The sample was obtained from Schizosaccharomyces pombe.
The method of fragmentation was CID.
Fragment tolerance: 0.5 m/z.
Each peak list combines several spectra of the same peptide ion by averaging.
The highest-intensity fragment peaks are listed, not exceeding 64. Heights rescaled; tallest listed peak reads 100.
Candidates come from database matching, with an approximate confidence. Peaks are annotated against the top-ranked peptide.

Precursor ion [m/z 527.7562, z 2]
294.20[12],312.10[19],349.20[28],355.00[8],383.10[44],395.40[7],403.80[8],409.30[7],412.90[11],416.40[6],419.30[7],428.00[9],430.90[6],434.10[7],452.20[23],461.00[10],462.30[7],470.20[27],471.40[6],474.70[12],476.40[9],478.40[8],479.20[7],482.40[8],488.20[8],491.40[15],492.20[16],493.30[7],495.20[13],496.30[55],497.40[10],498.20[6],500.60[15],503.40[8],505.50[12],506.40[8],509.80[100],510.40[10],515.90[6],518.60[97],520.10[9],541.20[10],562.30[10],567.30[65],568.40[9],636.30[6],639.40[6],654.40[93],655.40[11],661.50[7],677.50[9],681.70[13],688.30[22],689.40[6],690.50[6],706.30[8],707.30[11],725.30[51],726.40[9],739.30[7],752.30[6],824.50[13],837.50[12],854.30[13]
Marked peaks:
y3 +SDK	349.20
y4 +F	496.30
y5 +A	567.30
y6 +S	654.40
y7 +A	725.30
y8 +V	824.50
y8²⁺	412.90
b5	488.20
b7 +AF	706.30
y6-H2O	636.30
b3-H2O	312.10
b5-H2O	470.20
b6-H2O	541.20
b7-H2O	688.30
precursor-H2O²⁺	518.60
b5-H2O+i	471.40
y4+i	497.40
y5+i	568.40
y6+i	655.40
b7-H2O+i	689.40
y7+i	726.40
Assignment: ETVASAFSDK
Posterior probability: 99%
Calculated mass: 1053.4979 Da | Protein match: Eukaryotic translation initiation factor 4 gamma (tif471, Q10475) | Protein positions: 856-865 | Protein's organism: Schizosaccharomyces pombe | Order not shown by the fragments: E1-T2, S8-K10